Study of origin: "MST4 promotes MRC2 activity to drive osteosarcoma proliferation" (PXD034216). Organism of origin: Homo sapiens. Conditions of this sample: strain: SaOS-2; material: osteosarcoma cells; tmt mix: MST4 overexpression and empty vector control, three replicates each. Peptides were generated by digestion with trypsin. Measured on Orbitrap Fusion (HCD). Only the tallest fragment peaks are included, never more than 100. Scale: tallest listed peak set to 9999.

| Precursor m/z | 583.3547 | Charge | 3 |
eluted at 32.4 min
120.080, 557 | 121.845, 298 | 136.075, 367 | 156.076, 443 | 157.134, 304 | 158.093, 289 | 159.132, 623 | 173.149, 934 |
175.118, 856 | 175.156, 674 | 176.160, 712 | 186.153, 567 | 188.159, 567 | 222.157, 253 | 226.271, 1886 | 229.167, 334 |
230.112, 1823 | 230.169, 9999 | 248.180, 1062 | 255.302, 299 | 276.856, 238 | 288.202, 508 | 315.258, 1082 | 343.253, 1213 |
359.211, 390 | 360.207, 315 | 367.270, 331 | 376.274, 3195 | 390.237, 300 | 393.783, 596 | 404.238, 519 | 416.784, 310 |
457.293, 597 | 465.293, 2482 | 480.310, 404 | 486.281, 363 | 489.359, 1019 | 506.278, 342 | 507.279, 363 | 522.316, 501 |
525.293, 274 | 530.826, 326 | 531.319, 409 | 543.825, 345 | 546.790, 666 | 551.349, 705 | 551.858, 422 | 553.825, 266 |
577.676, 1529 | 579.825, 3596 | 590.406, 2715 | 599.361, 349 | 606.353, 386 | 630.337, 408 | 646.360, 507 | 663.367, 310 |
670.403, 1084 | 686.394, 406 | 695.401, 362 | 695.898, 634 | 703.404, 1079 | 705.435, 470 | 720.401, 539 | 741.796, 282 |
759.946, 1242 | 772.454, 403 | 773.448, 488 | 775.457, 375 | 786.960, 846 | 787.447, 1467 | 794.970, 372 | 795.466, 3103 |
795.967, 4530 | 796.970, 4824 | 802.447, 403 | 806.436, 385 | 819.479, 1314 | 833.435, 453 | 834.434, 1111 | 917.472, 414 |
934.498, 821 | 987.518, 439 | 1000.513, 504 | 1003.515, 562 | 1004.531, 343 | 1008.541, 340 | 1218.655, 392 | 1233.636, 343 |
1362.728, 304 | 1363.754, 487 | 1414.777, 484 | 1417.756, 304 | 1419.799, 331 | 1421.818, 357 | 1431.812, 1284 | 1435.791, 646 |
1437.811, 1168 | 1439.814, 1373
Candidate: [+229.1629]-LNK[+229.1629]DNDTLK[+229.1629]
Confidence: confident
Not ruled out: -
PTMs: a TMT 6/10/11-plex tag on the N-terminus, a TMT 6/10/11-plex tag on K3 and a TMT 6/10/11-plex tag on K9
Molecular formula: C68[13C]12H137N16[15N]3O23
Intensity explained: 37%
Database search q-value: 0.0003
From protein: Golgi reassembly-stacking protein 2 (GORASP2, Q9H8Y8)
Protein positions: 48-56
Protein's organism: Homo sapiens
Measured neutral mass: 1747.042 Da
Order taken from the database: none
Labelled peaks: y1 (376.27); y2 (489.36); y3 (590.41); y4 (705.44); y5 (819.48); y6 (934.50); y8 2+ (703.40); b1 (343.25); b2 (457.29); b4 2+ (465.29); b5 2+ (522.32); b6 2+ (579.83); y5-NH3 (802.45); y6-NH3 (917.47); a1 (315.26); parent-NH3 3+ (577.68); tag ion (230.17)